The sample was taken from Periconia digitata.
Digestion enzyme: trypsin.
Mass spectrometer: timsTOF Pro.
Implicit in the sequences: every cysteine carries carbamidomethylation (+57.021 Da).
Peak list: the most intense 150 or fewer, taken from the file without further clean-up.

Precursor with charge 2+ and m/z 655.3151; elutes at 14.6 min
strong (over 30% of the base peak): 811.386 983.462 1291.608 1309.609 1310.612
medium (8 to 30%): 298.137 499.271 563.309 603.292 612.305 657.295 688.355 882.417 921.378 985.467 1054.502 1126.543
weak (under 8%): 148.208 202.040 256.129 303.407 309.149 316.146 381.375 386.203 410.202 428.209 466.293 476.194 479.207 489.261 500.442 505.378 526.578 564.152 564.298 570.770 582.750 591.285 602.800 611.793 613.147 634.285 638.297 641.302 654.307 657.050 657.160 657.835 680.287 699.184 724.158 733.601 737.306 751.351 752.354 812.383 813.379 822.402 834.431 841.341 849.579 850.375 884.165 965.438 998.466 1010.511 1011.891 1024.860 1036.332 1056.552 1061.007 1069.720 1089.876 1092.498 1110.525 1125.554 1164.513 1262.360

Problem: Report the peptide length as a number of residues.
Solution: The peptide has 13 residues.

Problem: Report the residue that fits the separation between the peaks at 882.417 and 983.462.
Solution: The separation is 101.045, consistent with threonine (T) at residue mass 101.048.

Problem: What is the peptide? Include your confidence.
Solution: SPAATAGYDSIEK (99%)

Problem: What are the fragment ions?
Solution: b3+ at 256.129 | b4-H2O+ at 309.149 | b5-H2O+ at 410.202 | b5+ at 428.209 | y5+ at 591.285 | y12-H2O++ at 602.800 | y12-NH3++ at 603.292 | y12++ at 611.793 | y7+ at 811.386 | y7+ isotope at 812.383 | y8+ at 882.417 | b10+ at 921.378 | y9-H2O+ at 965.438 | y9+ at 983.462 | y10+ at 1054.502 | y11+ at 1125.554